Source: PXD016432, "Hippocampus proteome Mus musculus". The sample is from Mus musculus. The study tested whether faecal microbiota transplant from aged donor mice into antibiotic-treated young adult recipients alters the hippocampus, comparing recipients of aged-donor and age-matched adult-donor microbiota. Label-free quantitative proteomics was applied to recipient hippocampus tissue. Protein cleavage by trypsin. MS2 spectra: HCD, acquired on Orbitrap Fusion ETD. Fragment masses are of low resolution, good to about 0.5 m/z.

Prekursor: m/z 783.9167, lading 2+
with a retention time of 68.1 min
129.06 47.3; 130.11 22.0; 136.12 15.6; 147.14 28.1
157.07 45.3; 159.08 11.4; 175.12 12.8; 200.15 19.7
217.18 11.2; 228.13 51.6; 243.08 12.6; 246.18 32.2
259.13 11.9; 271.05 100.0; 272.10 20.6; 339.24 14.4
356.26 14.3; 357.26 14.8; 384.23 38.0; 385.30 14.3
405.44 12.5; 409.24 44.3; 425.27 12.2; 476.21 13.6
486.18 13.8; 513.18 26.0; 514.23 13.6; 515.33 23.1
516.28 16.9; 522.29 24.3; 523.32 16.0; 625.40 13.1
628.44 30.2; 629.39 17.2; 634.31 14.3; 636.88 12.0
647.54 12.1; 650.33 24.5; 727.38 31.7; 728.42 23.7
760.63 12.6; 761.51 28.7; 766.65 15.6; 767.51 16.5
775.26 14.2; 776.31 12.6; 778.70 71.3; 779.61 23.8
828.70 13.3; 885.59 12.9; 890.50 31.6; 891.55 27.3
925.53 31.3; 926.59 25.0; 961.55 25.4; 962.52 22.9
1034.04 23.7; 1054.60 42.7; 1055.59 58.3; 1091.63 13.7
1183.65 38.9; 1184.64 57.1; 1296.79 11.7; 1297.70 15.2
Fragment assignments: 147.14 [y1] | 246.18 [y2] | 409.24 [y3] | 522.29 [y4] | 650.33 [y5] | 925.53 [y7] | 1054.60 [y8] | 1183.65 [y9] | 1296.79 [y10] | 157.07 [b1] | 271.05 [b2] | 384.23 [b3] | 513.18 [b4] | 228.13 [y2-H2O] | 625.40 [b5-NH3] | 129.06 [a1] | 243.08 [a2] | 356.26 [a3] | 136.12 [immonium Y]
Peptide: (carb)-LNLEEFQQLYVK
Reliability: 90%
Mods: carbamylation on the N-terminus
Formula: C72H111N17O22
Calculated monoisotopic mass: 1565.8090 Da
Mass error: +6.3 ppm
Matched intensity: 41%
Backbone bonds with an ion: 10 of 11
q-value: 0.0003
Protein's organism: Mus musculus